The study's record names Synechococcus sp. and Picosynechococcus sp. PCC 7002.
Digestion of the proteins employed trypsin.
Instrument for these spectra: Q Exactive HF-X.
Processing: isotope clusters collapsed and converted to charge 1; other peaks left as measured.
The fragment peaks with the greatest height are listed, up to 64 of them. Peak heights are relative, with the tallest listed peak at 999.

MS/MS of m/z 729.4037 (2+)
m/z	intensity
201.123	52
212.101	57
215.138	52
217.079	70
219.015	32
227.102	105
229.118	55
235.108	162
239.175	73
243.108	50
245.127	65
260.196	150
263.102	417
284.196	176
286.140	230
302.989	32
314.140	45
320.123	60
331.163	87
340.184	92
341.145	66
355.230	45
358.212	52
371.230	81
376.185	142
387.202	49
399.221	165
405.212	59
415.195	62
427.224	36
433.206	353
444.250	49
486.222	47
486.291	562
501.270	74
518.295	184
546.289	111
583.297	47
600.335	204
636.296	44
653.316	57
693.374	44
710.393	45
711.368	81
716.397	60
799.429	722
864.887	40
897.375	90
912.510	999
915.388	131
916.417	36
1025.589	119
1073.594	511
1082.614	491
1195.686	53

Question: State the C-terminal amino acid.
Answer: The residue is lysine (K).

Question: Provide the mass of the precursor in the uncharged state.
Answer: Subtract 1.00728 from the m/z and multiply the result by 2: 1456.793 Da.

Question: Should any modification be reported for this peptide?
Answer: No, there is none to report.

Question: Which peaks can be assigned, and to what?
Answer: 201.123: int DL-CO; 212.101: int NP; 227.102: int PE; 229.118: int DL; 235.108: a2; 243.108: int QN; 260.196: y2; 263.102: b2; 284.196: int LGI; 286.140: int DLG; 340.184: int PEI; 341.145: int NPE; 355.230: int GILA; 371.230: y3-H2O; 376.185: b3; 399.221: int DLGI; 405.212: a4; 415.195: b4-H2O; 433.206: b4; 486.291: y4; 518.295: a5; 546.289: b5; 600.335: y5; 711.368: y6-NH3; 799.429: y7; 912.510: y8; 1025.589: y9; 1082.614: y10

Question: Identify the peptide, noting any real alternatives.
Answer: FDLGILAQNPEIK
How sure: secure

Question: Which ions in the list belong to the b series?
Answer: b2, b3, b4 and b5.

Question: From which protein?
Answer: Argininosuccinate synthase (argG, B1XN65, Picosynechococcus sp.), residues 130 to 142.